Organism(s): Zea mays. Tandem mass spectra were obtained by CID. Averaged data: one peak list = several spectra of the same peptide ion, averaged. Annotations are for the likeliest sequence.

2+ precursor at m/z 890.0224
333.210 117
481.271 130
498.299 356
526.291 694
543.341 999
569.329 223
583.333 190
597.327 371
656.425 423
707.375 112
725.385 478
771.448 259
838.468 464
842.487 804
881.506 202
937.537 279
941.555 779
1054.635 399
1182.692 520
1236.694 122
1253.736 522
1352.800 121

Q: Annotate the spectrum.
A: 333.210: y3, 498.299: a7, 526.291: b7, 543.341: y5, 569.329: a8, 583.333: y11-NH3(2+), 597.327: b8, 656.425: y6, 707.375: b9-H2O, 725.385: b9, 771.448: y7, 838.468: b10, 842.487: y8, 881.506: prec-NH3(2+), 937.537: b11, 941.555: y9, 1054.635: y10, 1182.692: y11, 1253.736: y12, 1352.800: y13

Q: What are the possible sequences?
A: LGGAGAVAQLVADIPLSVK
Assignment confidence: 0.99